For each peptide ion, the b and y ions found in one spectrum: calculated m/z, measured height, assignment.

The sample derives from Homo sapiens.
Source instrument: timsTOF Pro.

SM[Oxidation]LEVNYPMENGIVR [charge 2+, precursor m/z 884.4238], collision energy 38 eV
235.075 / 100 = b2
274.187 / 64 = y2
348.159 / 10 = b3
387.271 / 25 = y3
444.293 / 52 = y4
477.201 / 63 = b4
558.336 / 44 = y5
576.270 / 32 = b5
687.378 / 23 = y6
690.313 / 52 = b6
818.419 / 27 = y7
853.376 / 52 = b7
915.472 / 10 = y8
1078.535 / 27 = y9
1081.469 / 20 = b9
1192.578 / 29 = y10
1291.646 / 15 = y11
1324.555 / 40 = b11
1420.689 / 16 = y12

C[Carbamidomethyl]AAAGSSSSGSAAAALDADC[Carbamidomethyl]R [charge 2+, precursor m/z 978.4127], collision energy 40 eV
303.112 / 79 = b3
335.150 / 79 = y2
374.149 / 45 = b4
431.171 / 37 = b5
450.177 / 100 = y3
518.203 / 34 = b6
521.214 / 70 = y4
605.235 / 77 = b7
636.241 / 46 = y5
692.267 / 58 = b8
749.325 / 60 = y6
779.299 / 53 = b9
820.362 / 40 = y7
836.320 / 25 = b10
891.399 / 32 = y8
962.436 / 6 = y9
1033.473 / 32 = y10
1065.427 / 7 = b13
1136.464 / 57 = b14
1177.527 / 6 = y12
1207.501 / 62 = b15
1264.559 / 37 = y13
1320.585 / 36 = b16
1351.591 / 28 = y14
1438.623 / 19 = y15

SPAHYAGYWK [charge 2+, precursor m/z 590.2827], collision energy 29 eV
393.188 / 85 = b4
624.314 / 36 = y5
627.289 / 62 = b6
684.310 / 100 = b7
787.377 / 54 = y6
847.373 / 65 = b8
924.436 / 27 = y7
1033.453 / 46 = b9

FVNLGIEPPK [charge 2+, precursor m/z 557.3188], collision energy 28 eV
244.166 / 23 = y2
247.144 / 21 = b2
341.218 / 100 = y3
361.187 / 52 = b3
470.261 / 16 = y4
474.271 / 12 = b4
531.293 / 15 = b5
583.345 / 27 = y5
640.366 / 54 = y6
753.451 / 24 = y7
867.493 / 74 = y8
870.472 / 3 = b8
966.562 / 21 = y9